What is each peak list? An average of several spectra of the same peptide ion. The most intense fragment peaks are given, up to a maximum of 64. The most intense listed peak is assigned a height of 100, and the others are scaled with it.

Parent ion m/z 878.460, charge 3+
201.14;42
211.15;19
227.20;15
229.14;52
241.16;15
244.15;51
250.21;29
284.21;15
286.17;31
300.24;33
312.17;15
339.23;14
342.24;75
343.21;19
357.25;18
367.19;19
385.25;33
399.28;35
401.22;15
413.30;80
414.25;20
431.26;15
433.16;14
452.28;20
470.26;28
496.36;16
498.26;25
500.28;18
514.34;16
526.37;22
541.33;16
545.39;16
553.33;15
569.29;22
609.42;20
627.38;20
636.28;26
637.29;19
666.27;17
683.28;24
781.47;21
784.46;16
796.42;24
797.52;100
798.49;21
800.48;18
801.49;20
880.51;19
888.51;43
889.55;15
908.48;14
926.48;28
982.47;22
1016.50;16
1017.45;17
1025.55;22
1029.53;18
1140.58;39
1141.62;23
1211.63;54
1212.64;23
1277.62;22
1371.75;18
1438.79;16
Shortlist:
1. DLLAITPGEN[Deamidated]AVNIADVEPASEL[Label:13C(6)]FK - 70%
2. DLLAITPGENAVN[Deamidated]IADVEPASEL[Label:13C(6)]FK - 25%
Protein's organism: Escherichia coli
Fragment matches, taking the likeliest candidate:
- 797.52: y7
- 399.28: y7 2+
- 926.48: y8
- 1140.58: y10
- 1211.63: y11
- 1438.79: y13
- 229.14: b2
- 342.24: b3
- 526.37: b5
- 627.38: b6
- 781.47: b8
- 908.48: y8-H2O
- 211.15: b2-H2O
- 609.42: b6-H2O
- 201.14: a2
- 385.25: a4
- 413.30: y3 or b4
- 1025.55: y9 or b10
- 798.49: y7 isotope
- 1141.62: y10 isotope
- 1212.64: y11 isotope

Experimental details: Source organism: Escherichia coli. Fragment ions were generated by HCD. Fragments were measured at unit resolution, so match them within 0.5 m/z.